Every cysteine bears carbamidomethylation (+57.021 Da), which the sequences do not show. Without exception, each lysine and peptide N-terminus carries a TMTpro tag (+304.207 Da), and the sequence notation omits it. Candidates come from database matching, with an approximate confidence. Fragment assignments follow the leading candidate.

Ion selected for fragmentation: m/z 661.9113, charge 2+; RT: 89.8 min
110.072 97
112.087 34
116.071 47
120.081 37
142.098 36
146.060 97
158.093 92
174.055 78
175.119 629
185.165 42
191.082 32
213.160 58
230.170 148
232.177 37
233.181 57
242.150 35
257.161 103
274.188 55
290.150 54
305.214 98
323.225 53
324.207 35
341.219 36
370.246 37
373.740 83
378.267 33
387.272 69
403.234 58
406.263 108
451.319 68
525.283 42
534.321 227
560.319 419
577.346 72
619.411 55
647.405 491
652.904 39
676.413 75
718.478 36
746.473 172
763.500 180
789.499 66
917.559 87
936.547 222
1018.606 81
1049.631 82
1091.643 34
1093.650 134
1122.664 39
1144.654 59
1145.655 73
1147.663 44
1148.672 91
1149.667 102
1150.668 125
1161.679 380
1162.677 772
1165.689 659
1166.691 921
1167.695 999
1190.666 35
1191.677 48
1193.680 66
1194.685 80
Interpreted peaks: 175.12 y1 | 274.19 y2 | 387.27 y3 | 577.35 y4 | 676.41 y5 | 789.50 y6 | 917.56 y7 | 406.26 b1 | 534.32 b2 | 647.41 b3 | 746.47 b4 | 936.55 b5 | 1049.63 b6 | 158.09 y1-NH3 | 257.16 y2-NH3 | 370.25 y3-NH3 | 560.32 y4-NH3 | 378.27 a1 | 619.41 a3 | 718.48 a4 | 652.90 parent-H2O^2 | 341.22 int. QLV | 403.23 int. LVW(kyn) | 112.09 imm R-NH3 | 305.21 intact tag
Top hit: TQLVW(kyn)LVR [fairly confident]
PTMs: oxidation to kynurenine on W5; Precursor error: +2.9 ppm; Backbone bonds with an ion: 7 of 7; Protein match: Integrator complex subunit 3 (INTS3, Q68E01); Location: 143-150; Taxon: Homo sapiens; Observed mass: 1321.808 Da; Order taken from the database: none

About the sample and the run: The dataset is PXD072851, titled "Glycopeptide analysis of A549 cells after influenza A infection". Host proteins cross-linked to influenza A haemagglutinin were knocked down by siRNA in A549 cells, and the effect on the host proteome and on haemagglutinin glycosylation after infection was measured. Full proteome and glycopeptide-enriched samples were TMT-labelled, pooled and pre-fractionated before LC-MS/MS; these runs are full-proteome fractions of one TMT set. Experimental condition: organism: Homo sapiens; influenza A virus; strain: A549; material: cells; fraction: F14. Peptides were generated by digestion with trypsin. Fragmented by HCD.